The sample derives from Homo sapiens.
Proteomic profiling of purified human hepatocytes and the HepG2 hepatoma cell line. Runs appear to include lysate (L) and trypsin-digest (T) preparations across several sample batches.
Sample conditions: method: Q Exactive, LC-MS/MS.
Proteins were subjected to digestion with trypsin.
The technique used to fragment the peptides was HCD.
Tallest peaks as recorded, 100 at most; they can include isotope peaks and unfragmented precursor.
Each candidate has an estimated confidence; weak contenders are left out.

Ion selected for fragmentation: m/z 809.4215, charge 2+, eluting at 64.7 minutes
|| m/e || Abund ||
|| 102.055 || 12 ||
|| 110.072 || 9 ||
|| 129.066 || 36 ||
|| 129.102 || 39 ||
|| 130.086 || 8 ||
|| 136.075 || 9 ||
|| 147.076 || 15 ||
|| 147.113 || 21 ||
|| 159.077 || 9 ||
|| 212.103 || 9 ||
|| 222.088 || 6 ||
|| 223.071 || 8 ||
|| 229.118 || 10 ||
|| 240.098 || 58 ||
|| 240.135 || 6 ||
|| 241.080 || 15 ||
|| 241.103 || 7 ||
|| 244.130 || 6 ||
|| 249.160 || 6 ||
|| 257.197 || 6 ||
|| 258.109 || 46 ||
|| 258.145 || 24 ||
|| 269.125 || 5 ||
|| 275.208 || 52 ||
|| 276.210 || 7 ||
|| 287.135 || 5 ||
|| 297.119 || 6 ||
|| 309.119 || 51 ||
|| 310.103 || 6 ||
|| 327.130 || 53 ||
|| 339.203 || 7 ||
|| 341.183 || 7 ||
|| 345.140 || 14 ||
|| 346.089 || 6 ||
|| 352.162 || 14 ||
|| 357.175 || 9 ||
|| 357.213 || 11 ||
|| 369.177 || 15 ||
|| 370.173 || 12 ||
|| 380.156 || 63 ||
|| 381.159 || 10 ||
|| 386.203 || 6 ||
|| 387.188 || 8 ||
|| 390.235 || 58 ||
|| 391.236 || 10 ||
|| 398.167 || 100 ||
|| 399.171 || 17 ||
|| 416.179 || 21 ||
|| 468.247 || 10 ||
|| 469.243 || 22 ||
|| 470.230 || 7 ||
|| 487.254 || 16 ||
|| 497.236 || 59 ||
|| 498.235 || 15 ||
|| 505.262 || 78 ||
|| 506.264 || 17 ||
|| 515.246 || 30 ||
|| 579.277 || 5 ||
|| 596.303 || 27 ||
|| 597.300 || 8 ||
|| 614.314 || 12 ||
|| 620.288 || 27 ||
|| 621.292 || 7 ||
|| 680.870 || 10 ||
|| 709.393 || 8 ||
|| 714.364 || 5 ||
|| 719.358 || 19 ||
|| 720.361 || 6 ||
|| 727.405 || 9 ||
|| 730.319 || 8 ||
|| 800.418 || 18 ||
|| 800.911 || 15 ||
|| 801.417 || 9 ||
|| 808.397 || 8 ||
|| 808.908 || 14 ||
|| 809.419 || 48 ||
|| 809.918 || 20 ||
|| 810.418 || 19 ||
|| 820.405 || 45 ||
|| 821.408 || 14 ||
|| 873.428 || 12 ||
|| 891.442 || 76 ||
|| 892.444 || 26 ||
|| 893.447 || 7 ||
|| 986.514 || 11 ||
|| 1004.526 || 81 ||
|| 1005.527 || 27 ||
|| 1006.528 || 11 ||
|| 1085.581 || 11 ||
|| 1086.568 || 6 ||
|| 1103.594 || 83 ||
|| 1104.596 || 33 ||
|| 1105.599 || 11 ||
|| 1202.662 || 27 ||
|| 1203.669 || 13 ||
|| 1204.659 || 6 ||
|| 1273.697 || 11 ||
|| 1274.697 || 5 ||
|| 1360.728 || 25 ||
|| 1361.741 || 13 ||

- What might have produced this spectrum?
  EQSAVVLATVDN[Deamidated]DKK
How sure: secure, 99%

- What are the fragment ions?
  * 398.17 = b4-H2O+
* 1103.59 = y10+
* 1004.53 = y9+
* 505.26 = y4+
* 891.44 = y8+
* 497.24 = b5-H2O+
* 240.10 = b2-H2O+
* 390.24 = y3+
* 327.13 = b3-H2O+
* 275.21 = y2+
* 809.42 = precursor++
* 258.11 = b2+
* 820.41 = y7+
* 129.10 = y1-H2O+
* 1104.60 = y10+ M+1
* 515.25 = b5+
* 620.29 = y5+
* 596.30 = b6-H2O+
* 1005.53 = y9+ M+1
* 1202.66 = y11+
* 892.44 = y8+ M+1
* 1360.73 = y13+
* 258.15 = int(SAV)
* 416.18 = b4+
* 147.11 = y1+
* 809.92 = precursor++ M+1
* 810.42 = precursor++ M+2
* 719.36 = y6+
* 800.42 = precursor-H2O++
* 506.26 = y4+ M+1
* 399.17 = b4-H2O+ M+1
* 487.25 = y4-H2O+
* 498.24 = b5-H2O+ M+1
* 241.08 = b2-NH3+
* 345.14 = b3+
* 821.41 = y7+ M+1
* 1361.74 = y13+ M+1
* 1203.67 = y11+ M+1
* 873.43 = y8-H2O+
* 102.06 = a1+
* 614.31 = b6+
* 1085.58 = y10-H2O+
* 986.51 = y9-H2O+
* 1273.70 = y12+
* 1006.53 = y9+ M+2
* 1105.60 = y10+ M+2
* 357.21 = int(SAVV)
* 391.24 = y3+ M+1
* 680.87 = y13++
* 727.41 = b7+
* 159.08 = int(SA)
* 387.19 = int(ATVD)
* 709.39 = b7-H2O+
* 130.09 = y1-NH3+
* 241.10 = b2-H2O+ M+1
* 621.29 = y5+ M+1
* 276.21 = y2+ M+1
* 893.45 = y8+ M+2
* 346.09 = int(DN[Deamidated]D)
* 257.20 = y2-H2O+
* 244.13 = int(DK)
* 1086.57 = y10-NH3+
* 386.20 = int(QSAV)
* 240.14 = int(SAV-H2O)
* 720.36 = y6+ M+1
* 287.14 = int(QSA)
* 269.13 = int(QSA-H2O)
* 1274.70 = y12+ M+1